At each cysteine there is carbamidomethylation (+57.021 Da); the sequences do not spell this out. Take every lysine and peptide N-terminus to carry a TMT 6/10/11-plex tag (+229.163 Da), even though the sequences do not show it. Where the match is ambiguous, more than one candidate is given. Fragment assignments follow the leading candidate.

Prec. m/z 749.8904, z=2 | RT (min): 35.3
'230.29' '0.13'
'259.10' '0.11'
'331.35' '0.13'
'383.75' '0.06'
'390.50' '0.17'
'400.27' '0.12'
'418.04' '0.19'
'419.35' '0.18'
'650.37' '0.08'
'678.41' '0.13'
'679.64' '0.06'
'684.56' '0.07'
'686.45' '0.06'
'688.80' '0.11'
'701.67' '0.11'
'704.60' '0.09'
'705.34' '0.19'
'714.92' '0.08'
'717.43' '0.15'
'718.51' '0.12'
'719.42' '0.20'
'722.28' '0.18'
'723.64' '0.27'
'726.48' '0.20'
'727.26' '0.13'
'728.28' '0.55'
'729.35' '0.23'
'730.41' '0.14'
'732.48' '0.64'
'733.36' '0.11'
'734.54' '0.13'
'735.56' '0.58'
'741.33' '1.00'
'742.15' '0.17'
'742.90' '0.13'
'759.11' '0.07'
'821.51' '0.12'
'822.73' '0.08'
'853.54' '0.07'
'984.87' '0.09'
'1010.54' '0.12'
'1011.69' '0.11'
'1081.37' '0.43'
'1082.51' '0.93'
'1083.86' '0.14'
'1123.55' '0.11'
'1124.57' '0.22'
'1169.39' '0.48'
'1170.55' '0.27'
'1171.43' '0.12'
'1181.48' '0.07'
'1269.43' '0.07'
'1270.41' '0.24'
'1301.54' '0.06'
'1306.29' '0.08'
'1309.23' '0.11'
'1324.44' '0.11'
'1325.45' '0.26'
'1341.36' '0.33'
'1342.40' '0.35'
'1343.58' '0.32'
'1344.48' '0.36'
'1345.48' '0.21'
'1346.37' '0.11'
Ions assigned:
b(1): 331.35
b(2)-H2O: 400.27
b(2): 418.04
a(4): 650.37
b(4): 678.41
y(8)-NH3: 717.43
y(8): 734.54
y(9): 821.51
b(8): 1010.54
y(11): 1081.37
b(9): 1123.55
ID: TSPYSSTGLGGSR (prob. 0.99)
Molecular formula: C60[13C]4H104N17[15N]O23 | Precursor mass error: +2.4 ppm | Explained intensity: 13% | Cleavages seen: 6 of 12 | Observed mass: 1497.766 Da

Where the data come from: Species in the dataset: Homo sapiens and Mus musculus. Sample conditions: material: hippocampus; tmt channels: Ubqln2 knockout and wild type littermates mixed; method: TMT10-plex SPS-MS3, Orbitrap Fusion; fraction: 3. Digest: trypsin. The fragmentation method was CID. MS2 resolution: low (0.5 m/z tolerance).